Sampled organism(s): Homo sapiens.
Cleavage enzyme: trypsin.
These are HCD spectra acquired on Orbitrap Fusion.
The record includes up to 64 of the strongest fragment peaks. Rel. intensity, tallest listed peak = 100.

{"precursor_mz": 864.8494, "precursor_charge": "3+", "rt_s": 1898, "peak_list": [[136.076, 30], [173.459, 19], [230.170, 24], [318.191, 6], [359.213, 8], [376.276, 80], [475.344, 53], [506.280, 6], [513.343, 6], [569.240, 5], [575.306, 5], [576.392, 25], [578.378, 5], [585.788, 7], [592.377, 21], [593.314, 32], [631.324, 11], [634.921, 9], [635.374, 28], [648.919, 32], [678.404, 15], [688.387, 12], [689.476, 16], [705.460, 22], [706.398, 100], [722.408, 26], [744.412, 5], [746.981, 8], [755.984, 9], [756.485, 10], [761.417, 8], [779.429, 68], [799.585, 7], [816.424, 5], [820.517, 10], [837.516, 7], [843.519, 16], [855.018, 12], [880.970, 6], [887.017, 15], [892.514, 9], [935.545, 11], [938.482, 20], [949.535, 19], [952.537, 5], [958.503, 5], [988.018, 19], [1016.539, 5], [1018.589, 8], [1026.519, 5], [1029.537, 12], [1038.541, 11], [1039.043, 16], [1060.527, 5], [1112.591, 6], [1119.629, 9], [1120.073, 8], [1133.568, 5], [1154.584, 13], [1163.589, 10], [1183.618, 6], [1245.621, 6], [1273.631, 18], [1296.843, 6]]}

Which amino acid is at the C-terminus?
Lysine, K.

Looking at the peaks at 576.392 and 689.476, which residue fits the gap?
The match is leucine or isoleucine (L/I): gap 113.084, residue mass 113.084.

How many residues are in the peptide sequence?
Peptide length = 17 residues.

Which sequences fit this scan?
[+229.1629]-VK[+229.1629]IPEGTILTM[+15.9949]DMLTVK[+229.1629]
Certainty: high
Alternative assignments: -

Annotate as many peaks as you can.
y1+ at 376.276; y2+ at 475.344; y3+ at 576.392; y4+ at 689.476; y5+ at 820.517; y6+ at 935.545; y8+ at 1183.618; b3+ at 799.585; b5++ at 513.343; b7++ at 592.377; b8++ at 648.919; b9++ at 705.460; b10++ at 755.984; b12++ at 887.017; b13++ at 952.537; y8-CH4SO+ at 1119.629; b10-H2O++ at 746.981; precursor-CH4SO+++ at 843.519; intact tag at 230.170; b10++ M+1 at 756.485

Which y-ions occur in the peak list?
y1, y2, y3, y4, y5, y6 and y8.